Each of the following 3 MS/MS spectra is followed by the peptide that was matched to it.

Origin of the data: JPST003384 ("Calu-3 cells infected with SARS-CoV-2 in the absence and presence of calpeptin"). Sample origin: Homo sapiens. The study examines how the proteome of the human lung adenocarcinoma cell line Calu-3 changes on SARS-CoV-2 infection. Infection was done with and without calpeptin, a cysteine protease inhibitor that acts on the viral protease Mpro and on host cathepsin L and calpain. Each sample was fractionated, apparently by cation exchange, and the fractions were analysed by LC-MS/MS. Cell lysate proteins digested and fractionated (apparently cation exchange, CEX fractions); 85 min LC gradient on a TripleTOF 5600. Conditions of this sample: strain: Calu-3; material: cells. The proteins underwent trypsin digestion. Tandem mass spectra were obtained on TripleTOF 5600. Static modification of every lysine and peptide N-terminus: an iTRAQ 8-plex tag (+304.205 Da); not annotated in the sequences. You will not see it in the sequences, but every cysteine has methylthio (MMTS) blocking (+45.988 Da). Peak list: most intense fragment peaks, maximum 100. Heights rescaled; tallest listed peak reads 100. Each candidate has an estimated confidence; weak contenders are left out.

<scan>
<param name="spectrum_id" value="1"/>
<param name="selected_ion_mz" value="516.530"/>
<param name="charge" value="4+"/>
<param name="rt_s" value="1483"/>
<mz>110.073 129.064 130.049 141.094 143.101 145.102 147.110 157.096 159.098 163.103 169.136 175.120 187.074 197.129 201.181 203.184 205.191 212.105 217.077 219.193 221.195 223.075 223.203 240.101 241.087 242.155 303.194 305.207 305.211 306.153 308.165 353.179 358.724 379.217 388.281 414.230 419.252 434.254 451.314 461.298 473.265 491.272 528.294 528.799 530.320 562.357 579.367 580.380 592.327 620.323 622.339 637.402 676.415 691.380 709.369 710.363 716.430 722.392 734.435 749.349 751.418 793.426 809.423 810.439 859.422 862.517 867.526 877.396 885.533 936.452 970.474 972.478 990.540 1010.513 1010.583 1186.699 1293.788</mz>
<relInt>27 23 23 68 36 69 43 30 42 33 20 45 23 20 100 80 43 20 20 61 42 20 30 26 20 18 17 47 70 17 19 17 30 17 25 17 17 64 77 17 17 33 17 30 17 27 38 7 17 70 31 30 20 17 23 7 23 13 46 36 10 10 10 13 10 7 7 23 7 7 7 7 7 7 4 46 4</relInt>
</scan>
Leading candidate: EGEEQLQTQHQK - very strong
Matched intensity: 31%
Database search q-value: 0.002
Annotation: 110.073 Imm-H | 305.211 cleaved tag | 358.724 y3^2+ | 414.230 y4-NH3^2+ | 434.254 b1 | 451.314 y1 | 473.265 b2-H2O | 491.272 b2 | 528.294 y6-H2O^2+ | 528.799 y6-NH3^2+ | 562.357 y2-NH3 | 579.367 y2 | 592.327 a3 | 620.323 b3 | 716.430 y3 | 722.392 y9^2+ | 749.349 b4 | 859.422 b5-H2O | 972.478 b6-H2O | 1186.699 y7

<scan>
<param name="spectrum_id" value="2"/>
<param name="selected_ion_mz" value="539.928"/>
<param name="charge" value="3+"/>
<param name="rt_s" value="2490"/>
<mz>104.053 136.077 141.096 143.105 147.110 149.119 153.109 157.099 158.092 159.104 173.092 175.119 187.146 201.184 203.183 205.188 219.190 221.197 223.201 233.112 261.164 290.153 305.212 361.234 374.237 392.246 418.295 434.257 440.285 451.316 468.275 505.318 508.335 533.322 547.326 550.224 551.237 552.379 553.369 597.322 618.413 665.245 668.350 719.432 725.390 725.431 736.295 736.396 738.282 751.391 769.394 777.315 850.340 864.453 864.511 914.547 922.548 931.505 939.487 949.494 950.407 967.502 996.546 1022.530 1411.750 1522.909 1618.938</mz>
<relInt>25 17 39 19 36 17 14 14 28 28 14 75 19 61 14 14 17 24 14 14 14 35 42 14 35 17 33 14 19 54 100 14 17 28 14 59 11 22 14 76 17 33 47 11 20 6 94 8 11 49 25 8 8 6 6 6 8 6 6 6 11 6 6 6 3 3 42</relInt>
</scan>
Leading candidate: YEATIADMEDR - very strong
Matched intensity: 45%
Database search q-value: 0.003
Annotation: 104.053 Imm-M | 136.077 Imm-Y | 158.092 y1-NH3 | 173.092 int. AT | 175.119 y1 | 305.212 cleaved tag | 440.285 a1 | 468.275 b1 | 550.224 y4 | 597.322 b2 | 665.245 y5 | 668.350 b3 | 736.295 y6 | 751.391 b4-H2O | 769.394 b4 | 864.453 b5-H2O | 950.407 y8

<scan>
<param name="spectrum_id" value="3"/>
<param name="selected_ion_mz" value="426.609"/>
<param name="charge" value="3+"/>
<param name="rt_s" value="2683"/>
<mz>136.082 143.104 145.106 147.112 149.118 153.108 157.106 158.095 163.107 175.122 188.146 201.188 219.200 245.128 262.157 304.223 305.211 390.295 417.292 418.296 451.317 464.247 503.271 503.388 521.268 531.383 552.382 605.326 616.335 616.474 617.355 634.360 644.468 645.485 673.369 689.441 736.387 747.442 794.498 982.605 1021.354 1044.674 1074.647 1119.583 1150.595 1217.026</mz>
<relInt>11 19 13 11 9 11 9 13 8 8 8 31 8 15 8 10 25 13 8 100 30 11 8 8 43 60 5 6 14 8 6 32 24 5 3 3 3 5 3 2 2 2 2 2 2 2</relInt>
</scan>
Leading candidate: LLIIGTTSR - very strong
Matched intensity: 57%
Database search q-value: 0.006
Annotation: 158.095 y1-NH3 | 175.122 y1 | 245.128 y2-NH3 | 390.295 a1 | 418.296 b1 | 464.247 y4 | 503.388 a2 | 521.268 y5 | 531.383 b2 | 616.335 y6-H2O | 616.474 a3 | 634.360 y6 | 644.468 b3 | 747.442 y7